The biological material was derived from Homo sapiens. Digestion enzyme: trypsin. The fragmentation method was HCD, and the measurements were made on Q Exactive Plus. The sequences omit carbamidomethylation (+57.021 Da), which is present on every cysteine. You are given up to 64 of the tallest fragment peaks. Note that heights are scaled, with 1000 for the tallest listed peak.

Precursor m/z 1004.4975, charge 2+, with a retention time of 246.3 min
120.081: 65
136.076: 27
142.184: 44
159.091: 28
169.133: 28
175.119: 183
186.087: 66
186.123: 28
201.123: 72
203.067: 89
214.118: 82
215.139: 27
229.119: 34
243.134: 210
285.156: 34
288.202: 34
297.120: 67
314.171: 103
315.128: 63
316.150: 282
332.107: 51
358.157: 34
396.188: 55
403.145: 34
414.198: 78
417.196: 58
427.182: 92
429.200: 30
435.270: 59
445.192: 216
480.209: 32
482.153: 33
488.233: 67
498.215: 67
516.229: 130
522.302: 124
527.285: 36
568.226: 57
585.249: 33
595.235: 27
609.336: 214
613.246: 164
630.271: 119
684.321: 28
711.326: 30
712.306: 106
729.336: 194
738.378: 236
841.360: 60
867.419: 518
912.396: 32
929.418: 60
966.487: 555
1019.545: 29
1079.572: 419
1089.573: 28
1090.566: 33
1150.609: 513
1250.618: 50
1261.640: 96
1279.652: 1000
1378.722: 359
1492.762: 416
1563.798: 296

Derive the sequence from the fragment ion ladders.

The precursor, m/z 1004.4975 with charge state 2+, has neutral mass 2006.980 Da.

In the y series, reading runs from the C-terminus and begins at water plus a proton (19.018):
y1 175.119: +156.101 = R
y2 288.202: +113.083 = L/I
y3 435.270: +147.068 = F
y4 522.302: +87.032 = S
y5 609.336: +87.034 = S
y6 738.378: +129.042 = E
y7 867.419: +129.041 = E
y8 966.487: +99.068 = V
y9 1079.572: +113.085 = L/I
y10 1150.609: +71.037 = A
y11 1279.652: +129.043 = E
y12 1378.722: +99.070 = V
y13 1492.762: +114.040 = N
y14 1563.798: +71.036 = A
Spacing between the final y ion and MH+: 444.19 = a stretch that the mass alone does not identify

For the b series, read from the N-terminus and start from a proton (1.007):
b2 203.067: +202.060 = a gap (could be A + M, or D + S, in either order)
b3 316.150: +113.083 = L/I
b4 445.192: +129.042 = E
b5 516.229: +71.037 = A
b6 630.271: +114.042 = N
b7 729.336: +99.065 = V
b9 929.418: +200.082 = a gap (could be A + E, in either order)

Partial sequence: {202.060}LEANVEALVEESSFLR. Leu and Ile weigh the same, so both are written L.

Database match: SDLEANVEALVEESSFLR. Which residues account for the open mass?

202.060: SD, 202.059 by calculation
Whole peptide: calculated 2006.980 Da, measured 2006.980.

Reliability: confident, 99%
Assigned peaks: y_1 +R (175.119) | y_2 +L (288.202) | y_3 +F (435.270) | y_4 +S (522.302) | y_5 +S (609.336) | y_6 +E (738.378) | y_7 +E (867.419) | y_8 +V (966.487) | y_9 +L (1079.572) | y_10 +A (1150.609) | y_11 +E (1279.652) | y_12 +V (1378.722) | y_13 +N (1492.762) | y_14 +A (1563.798) | b_2 +SD (203.067) | b_3 +L (316.150) | b_4 +E (445.192) | b_5 +A (516.229) | b_6 +N (630.271) | b_7 +V (729.336) | b_9 +EA (929.418) | y_11-H2O (1261.640) | b_4-H2O (427.182) | b_5-H2O (498.215) | b_6-NH3 (613.246) | b_7-H2O (711.326) | b_8-NH3 (841.360) | b_9-NH3 (912.396) | a_4 (417.196) | a_5 (488.233) | internal-AN (186.087) | internal-NV-CO (186.123) | internal-DL-CO (201.123) | internal-NV (214.118) | internal-LE-CO (215.139) | internal-DL (229.119) | internal-LE (243.134) | internal-ANV (285.156) | internal-EAN-H2O (297.120) | internal-LEA (314.171) | internal-EAN (315.128) | internal-DLE (358.157) | internal-EANV (414.198) | internal-DLEA (429.200) | imm. F (120.081)